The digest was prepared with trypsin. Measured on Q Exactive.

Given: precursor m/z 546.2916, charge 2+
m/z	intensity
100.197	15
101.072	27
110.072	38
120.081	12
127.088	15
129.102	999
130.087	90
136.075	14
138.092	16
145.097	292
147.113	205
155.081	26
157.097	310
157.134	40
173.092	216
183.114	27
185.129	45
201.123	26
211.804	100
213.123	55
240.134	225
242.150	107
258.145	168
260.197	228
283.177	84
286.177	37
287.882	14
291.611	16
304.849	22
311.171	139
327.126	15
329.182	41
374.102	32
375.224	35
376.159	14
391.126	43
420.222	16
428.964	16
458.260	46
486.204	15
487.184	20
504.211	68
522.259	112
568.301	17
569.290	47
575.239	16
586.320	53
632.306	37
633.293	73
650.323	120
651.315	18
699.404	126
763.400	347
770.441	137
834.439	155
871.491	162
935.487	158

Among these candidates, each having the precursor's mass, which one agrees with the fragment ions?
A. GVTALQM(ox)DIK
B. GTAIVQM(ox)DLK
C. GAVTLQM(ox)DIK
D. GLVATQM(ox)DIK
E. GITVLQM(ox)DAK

Answer: A

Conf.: 99%
Fragment ions:
m/z 101.072: imm. Q
m/z 129.102: a2
m/z 130.087: y1-NH3
m/z 145.097: internal-TA-CO
m/z 147.113: y1
m/z 155.081: internal-TA-H2O
m/z 157.097: b2
m/z 157.134: internal-AL-CO
m/z 173.092: internal-TA
m/z 183.114: internal-VT-H2O
m/z 185.129: internal-AL
m/z 201.123: internal-VT
m/z 240.134: b3-H2O
m/z 242.150: internal-LQ
m/z 258.145: b3
m/z 260.197: y2
m/z 286.177: internal-TAL
m/z 311.171: b4-H2O
m/z 329.182: b4
m/z 375.224: y3
m/z 391.126: internal-QM(ox)D
m/z 458.260: y4-CH4SO
m/z 504.211: internal-LQM(ox)D
m/z 522.259: y4
m/z 586.320: y5-CH4SO
m/z 632.306: y5-H2O
m/z 633.293: y5-NH3
m/z 650.323: y5
m/z 699.404: y6-CH4SO
m/z 763.400: y6
m/z 770.441: y7-CH4SO
m/z 834.439: y7
m/z 871.491: y8-CH4SO
m/z 935.487: y8